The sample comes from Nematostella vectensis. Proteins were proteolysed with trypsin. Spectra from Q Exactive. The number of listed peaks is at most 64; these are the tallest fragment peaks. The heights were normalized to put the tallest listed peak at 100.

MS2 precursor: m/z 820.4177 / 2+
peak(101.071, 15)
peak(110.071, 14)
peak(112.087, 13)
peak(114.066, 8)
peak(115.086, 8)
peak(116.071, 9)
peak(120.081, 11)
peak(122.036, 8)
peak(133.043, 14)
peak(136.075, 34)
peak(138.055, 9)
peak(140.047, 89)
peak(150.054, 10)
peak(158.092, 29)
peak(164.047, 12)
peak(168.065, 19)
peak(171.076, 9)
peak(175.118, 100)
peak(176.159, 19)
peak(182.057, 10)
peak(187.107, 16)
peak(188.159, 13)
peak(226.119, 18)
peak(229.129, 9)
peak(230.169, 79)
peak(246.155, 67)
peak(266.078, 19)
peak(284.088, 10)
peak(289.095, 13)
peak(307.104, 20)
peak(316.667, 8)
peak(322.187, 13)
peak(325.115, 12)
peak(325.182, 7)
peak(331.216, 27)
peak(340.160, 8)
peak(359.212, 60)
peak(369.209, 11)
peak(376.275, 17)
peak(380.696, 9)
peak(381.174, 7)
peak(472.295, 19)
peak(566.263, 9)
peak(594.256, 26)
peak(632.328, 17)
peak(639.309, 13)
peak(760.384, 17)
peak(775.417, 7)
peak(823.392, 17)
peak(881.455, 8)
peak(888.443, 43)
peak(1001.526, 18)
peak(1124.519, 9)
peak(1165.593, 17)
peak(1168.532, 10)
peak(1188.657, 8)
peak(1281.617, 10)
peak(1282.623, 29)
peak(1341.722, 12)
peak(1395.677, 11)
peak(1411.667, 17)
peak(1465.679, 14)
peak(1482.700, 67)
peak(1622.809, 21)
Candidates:
1. (+229.16)-ELC(+57.02)QQIYTEAR (very strong, 99%)
Precursor mass error: -1.8 ppm
Share of listed intensity explained: 46%
Bond coverage: 8 of 10
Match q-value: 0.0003
From protein: ATP-dependent RNA helicase DDX42 (NEMVEDRAFT_v1g97621, A7RY08)
Neutral mass: 1638.821 Da
Peak assignments: 175.118 y1 | 246.155 y2 | 639.309 y5 | 1168.532 y9 | 1281.617 y10 | 359.212 b1 | 472.295 b2 | 632.328 b3 | 760.384 b4 | 888.443 b5 | 1001.526 b6 | 158.092 y1-17 | 229.129 y2-17 | 331.216 a1 | 101.071 Q immonium | 112.087 R-17 immonium | 133.043 C(cam) immonium | 136.075 Y immonium | 230.169 whole tag